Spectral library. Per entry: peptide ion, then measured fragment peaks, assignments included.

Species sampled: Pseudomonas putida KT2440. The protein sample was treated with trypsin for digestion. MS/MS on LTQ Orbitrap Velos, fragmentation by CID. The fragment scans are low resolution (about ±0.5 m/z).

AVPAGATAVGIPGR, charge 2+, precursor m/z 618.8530
[288.30, 2]
[289.32, 2]
[329.30, 13] [y3]
[330.36, 2]
[442.36, 6] [y4]
[443.34, 2] [y4 13C]
[467.37, 1]
[499.33, 8] [y5]
[500.34, 2] [y5 13C]
[503.17, 3]
[521.35, 1]
[524.97, 7] [y12-H2O^2]
[525.87, 1]
[533.96, 100] [y12^2]
[534.77, 11]
[552.46, 1]
[563.89, 1]
[568.28, 3] [b7]
[584.04, 1]
[592.32, 1]
[598.38, 1] [y6]
[639.32, 3] [b8]
[640.41, 1] [b8 13C]
[669.42, 3] [y7]
[670.47, 1] [y7 13C]
[735.26, 1]
[738.42, 8] [b9]
[739.41, 3] [b9 13C]
[770.49, 2] [y8]
[795.44, 5] [b10]
[796.52, 2] [b10 13C]
[831.46, 2]
[890.58, 1]
[898.54, 2]
[899.51, 1]
[908.53, 14] [b11]
[909.55, 6] [b11 13C]
[910.48, 2]
[1038.46, 2]
[1066.60, 2]
[1067.64, 1]
Confidence: very strong, 99%

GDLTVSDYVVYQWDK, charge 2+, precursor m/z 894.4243
[448.25, 14] [y3]
[468.29, 14] [b5-H2O]
[486.32, 9] [b5]
[576.16, 22] [y4]
[706.99, 9]
[739.37, 82] [y5]
[740.33, 27] [y5 13C]
[761.64, 8]
[762.44, 8]
[763.48, 8]
[820.54, 10]
[821.64, 9]
[822.63, 8]
[827.77, 9]
[833.37, 15] [b8-H2O]
[834.66, 8]
[835.54, 8]
[838.43, 64] [y6]
[839.46, 33] [y6 13C]
[840.73, 10]
[841.58, 38]
[842.48, 13]
[843.60, 8]
[844.70, 11]
[849.49, 82]
[850.51, 41]
[851.35, 14]
[852.58, 11]
[853.79, 8]
[856.70, 24]
[857.47, 14]
[858.62, 31]
[859.53, 17]
[860.54, 8]
[861.75, 9]
[862.67, 11]
[863.60, 19]
[866.73, 12]
[867.45, 17]
[932.40, 19] [b9-H2O]
[937.36, 30] [y7]
[938.49, 19] [y7 13C]
[950.46, 20] [b9]
[1013.50, 10]
[1031.40, 31]
[1032.39, 10]
[1049.52, 25] [b10]
[1050.46, 10] [b10 13C]
[1100.51, 29] [y8]
[1101.50, 11] [y8 13C]
[1124.63, 9]
[1194.53, 16] [b11-H2O]
[1195.59, 12] [b11-H2O 13C]
[1212.56, 10] [b11]
[1213.66, 9] [b11 13C]
[1215.57, 26] [y9]
[1216.73, 12] [y9 13C]
[1302.63, 100] [y10]
[1303.58, 38] [y10 13C]
[1340.49, 14]
[1344.81, 8]
[1401.61, 21] [y11]
[1402.73, 9] [y11 13C]
[1526.70, 9] [b13]
Confidence: very strong, 99%

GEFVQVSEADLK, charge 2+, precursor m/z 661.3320
[260.34, 17] [y2]
[274.37, 9]
[334.24, 35] [b3]
[375.36, 13] [y3]
[405.31, 13] [a4]
[433.28, 25] [b4]
[446.31, 15] [y4]
[458.15, 13]
[474.35, 16]
[516.33, 9]
[526.24, 10]
[530.98, 24]
[532.03, 13]
[539.89, 29]
[543.24, 10] [b5-H2O]
[544.26, 22] [b5-NH3]
[551.97, 12]
[560.59, 18]
[561.35, 21] [b5]
[568.38, 39] [y10^2]
[569.43, 12]
[575.39, 24] [y5]
[587.30, 24]
[588.20, 17]
[600.47, 9]
[602.32, 10]
[605.27, 10]
[609.00, 14]
[615.54, 15]
[616.40, 17]
[617.50, 18]
[620.06, 10]
[621.11, 11]
[624.44, 14]
[625.60, 48]
[626.36, 45]
[630.20, 12]
[630.80, 12]
[632.37, 11]
[633.54, 16]
[634.54, 26]
[716.46, 40]
[717.48, 15]
[747.49, 11] [b7]
[761.44, 72] [y7]
[762.46, 26] [y7 13C]
[817.47, 25]
[818.49, 11]
[856.55, 12]
[872.46, 16] [y8-NH3]
[876.32, 17]
[882.66, 14]
[883.53, 12]
[884.55, 11]
[889.49, 100] [y8]
[890.41, 33] [y8 13C]
[913.35, 9]
[931.56, 16]
[947.45, 11] [b9]
[988.50, 32] [y9]
[989.51, 15] [y9 13C]
[1062.46, 11] [b10]
[1093.50, 14]
[1175.57, 9] [b11]
Confidence: very strong, 98%